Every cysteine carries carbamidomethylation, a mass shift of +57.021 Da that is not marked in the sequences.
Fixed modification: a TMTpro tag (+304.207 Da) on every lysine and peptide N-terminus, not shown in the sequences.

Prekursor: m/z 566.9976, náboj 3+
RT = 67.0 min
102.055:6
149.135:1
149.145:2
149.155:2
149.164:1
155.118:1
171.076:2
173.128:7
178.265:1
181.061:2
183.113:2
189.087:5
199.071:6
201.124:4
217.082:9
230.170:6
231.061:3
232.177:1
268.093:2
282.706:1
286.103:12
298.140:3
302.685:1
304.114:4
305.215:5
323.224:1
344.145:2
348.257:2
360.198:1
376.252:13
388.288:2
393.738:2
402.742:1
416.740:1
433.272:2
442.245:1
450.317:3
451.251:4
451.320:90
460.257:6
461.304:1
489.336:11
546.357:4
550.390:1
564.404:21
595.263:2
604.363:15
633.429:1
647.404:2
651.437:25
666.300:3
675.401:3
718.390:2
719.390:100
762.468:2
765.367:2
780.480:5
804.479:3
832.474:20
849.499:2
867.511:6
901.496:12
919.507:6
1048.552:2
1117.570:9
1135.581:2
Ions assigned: 451.320: y1; 564.404: y2; 282.706: y2²⁺; 651.437: y3; 780.480: y4; 867.511: y5; 376.252: b1; 489.336: b2; 604.363: b3; 719.390: b4; 832.474: b5; 919.507: b6; 1048.552: b7; 1135.581: b8; 633.429: y3-H2O; 762.468: y4-H2O; 849.499: y5-H2O; 901.496: b6-H2O; 1117.570: b8-H2O; 348.257: a1; 804.479: a5; 173.128: internal IS-CO; 183.113: internal IS-H2O; 189.087: internal SE-CO; 199.071: internal SE-H2O; 201.124: internal IS; 217.082: internal SE; 231.061: internal DD; 286.103: internal SES-H2O; 304.114: internal SES; 344.145: internal LDD; 102.055: E immonium; 305.215: whole tag
Best match: ALDDISESIK
Certainty: firm
Not ruled out: none found
Modifications: only the fixed ones | Calculated mass: 1697.9697 Da | Error: +0.8 ppm | Backbone bonds with an ion: 9 of 9 | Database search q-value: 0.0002 | Protein match: Oligoribonuclease, mitochondrial (Rexo2, Q9D8S4) | Residues: 196-205 | Species: Mus musculus | Measured neutral mass: 1697.971 Da | Residues whose order the peaks leave open: none

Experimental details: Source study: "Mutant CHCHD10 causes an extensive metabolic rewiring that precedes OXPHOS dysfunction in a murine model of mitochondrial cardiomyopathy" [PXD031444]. The analysed material came from Mus musculus. Sample conditions: material: heart. Proteolysis was carried out with trypsin. Run on Orbitrap Fusion Lumos, fragmented with HCD.